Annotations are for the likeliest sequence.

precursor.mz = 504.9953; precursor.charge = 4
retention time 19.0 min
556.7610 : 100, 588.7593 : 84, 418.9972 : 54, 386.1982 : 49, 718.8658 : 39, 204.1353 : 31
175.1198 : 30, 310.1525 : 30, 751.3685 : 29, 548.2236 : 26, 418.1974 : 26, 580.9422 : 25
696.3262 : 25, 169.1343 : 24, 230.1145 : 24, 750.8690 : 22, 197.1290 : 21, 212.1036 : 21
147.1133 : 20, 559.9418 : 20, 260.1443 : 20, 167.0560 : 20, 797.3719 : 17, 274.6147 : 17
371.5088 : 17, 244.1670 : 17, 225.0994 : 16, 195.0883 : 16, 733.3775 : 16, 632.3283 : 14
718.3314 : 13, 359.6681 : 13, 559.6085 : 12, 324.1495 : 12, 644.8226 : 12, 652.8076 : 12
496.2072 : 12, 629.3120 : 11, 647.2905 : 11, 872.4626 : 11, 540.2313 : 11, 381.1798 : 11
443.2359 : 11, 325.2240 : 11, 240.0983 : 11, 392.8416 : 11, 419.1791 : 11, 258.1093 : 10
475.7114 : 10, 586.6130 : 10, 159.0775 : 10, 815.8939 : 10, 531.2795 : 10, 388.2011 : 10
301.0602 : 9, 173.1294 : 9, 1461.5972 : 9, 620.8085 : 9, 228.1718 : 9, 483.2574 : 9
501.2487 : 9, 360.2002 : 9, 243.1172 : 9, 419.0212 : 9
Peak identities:
- 175.1198: y1 +R
- 360.2002: y3 +AN
- 418.1974: y7^2
- 475.7114: y8^2 +D
- 540.2313: y9^2 +E
- 588.7593: y10^2 +P
- 392.8416: y10^3
- 652.8076: y11^2 +K
- 750.8690: y13^2 +PV
- 586.6130: y15^3 +QE
- 629.3120: y16^3 +K
- 260.1443: b2 +MK
- 388.2011: b3 +Q
- 443.2359: y4-CH4SO
- 386.1982: y7-CH4SO^2
- 556.7610: y10-CH4SO^2
- 620.8085: y11-CH4SO^2
- 718.8658: y13-CH4SO^2
- 243.1172: b2-NH3
- 325.2240: int(PVK)
- 483.2574: int(KQEP)
- 751.3685: y13^2 iso1
Best match: MKQEPVKPEDGRDM[Oxidation]ANR
Certainty: 99%
Modifications: oxidation on M14; Chemical formula: C81H137N27O29S2; Calculated monoisotopic mass: 2015.9517 Da; Precursor error: +0.2 ppm; Share of listed intensity explained: 43%; Bond coverage: 11 of 16; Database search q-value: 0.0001; Protein match: Ras homolog gene family, member Ab (LOC115583035, A0A671YL65); Location: 134-150

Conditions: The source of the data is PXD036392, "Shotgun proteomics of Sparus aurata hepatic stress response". The sample was prepared from Sparus aurata. The sample: material: liver; trial: overcrowding; time: 54 days. Protein digestion was performed with trypsin. The measurements were made on Q Exactive.